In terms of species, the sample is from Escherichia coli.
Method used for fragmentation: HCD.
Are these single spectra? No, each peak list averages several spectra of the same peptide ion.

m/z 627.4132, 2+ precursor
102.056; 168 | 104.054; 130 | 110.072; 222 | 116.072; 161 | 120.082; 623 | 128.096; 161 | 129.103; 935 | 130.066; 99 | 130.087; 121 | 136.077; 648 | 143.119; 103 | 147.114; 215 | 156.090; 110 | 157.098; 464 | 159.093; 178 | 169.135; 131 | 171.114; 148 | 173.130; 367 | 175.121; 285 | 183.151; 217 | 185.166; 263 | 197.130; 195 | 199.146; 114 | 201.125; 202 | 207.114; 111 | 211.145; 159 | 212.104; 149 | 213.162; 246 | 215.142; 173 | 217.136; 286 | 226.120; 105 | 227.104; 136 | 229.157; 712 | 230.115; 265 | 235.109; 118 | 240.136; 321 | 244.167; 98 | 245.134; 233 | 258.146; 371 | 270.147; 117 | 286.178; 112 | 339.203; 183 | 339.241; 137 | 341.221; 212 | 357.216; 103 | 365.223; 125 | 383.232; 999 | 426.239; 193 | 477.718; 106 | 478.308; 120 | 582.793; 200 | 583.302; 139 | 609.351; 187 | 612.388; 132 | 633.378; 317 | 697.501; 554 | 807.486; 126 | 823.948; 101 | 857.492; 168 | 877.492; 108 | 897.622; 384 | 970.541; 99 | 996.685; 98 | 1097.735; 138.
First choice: [Carbamyl]-ITVSIPLKVLK
Posterior probability: 99%
Theoretical neutral mass: 1252.8119 Da
Intensity explained: 28%
Bond coverage: 5 of 10
From protein: Met repressor (metJ, P0A8U6)
Taxon: Escherichia coli
Order not fixed by the main ion series: S4-I5, P6-L10
Peak identities: {"a1": 129.10, "y1-NH3": 130.09, "y1": 147.11, "b1": 157.10, "b2-H2O": 240.14, "b2": 258.15, "b3-H2O": 339.20, "int. PLK": 339.24, "b3": 357.22, "b4-H2O": 426.24, "y6": 697.50, "y8": 897.62, "y9": 996.69, "y10": 1097.74}